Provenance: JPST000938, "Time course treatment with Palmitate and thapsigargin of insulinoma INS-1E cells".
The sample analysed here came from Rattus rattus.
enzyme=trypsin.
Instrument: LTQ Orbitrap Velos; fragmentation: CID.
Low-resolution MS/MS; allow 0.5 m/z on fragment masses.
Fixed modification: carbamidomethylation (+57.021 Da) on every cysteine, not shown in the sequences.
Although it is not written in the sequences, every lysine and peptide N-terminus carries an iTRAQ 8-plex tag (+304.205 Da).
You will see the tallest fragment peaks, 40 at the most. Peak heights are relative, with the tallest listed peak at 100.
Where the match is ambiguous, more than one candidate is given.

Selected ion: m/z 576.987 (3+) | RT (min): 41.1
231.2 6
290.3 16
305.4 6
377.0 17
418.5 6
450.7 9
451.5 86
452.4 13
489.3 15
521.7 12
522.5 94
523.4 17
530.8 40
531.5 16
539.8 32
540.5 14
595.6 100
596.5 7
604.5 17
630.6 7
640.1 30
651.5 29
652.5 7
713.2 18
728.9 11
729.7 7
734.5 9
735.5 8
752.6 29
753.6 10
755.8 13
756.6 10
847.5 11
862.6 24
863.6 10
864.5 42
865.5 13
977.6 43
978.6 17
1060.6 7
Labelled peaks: y4++ = 377.0, y1 = 451.5, y1 iso1 = 452.4, y2 = 522.5, y2 iso1 = 523.4, b7-H2O++ = 530.8, b7++ = 539.8, b8-H2O++ = 595.6, b8++ = 604.5, b9++ = 640.1, y3 = 651.5, y3 iso1 = 652.5, y4-H2O = 734.5, y4 = 752.6, y4 iso1 = 753.6, b5 = 864.5, b6 = 977.6, b6 iso1 = 978.6, b7-H2O = 1060.6
Call: SIDDEITEAK
How sure: 99%
Alternatives: n/a
Modified residues: only the fixed ones | Formula: C60[13C]14H125N17[15N]2O27 | Theoretical neutral mass: 1727.9403 Da | Bond coverage: 5 of 9 | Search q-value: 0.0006 | Protein match: 5'-AMP-activated protein kinase catalytic subunit alpha-1 (Prkaa1, P54645) | Protein positions: 476-485 | Measured neutral mass: 1727.939 Da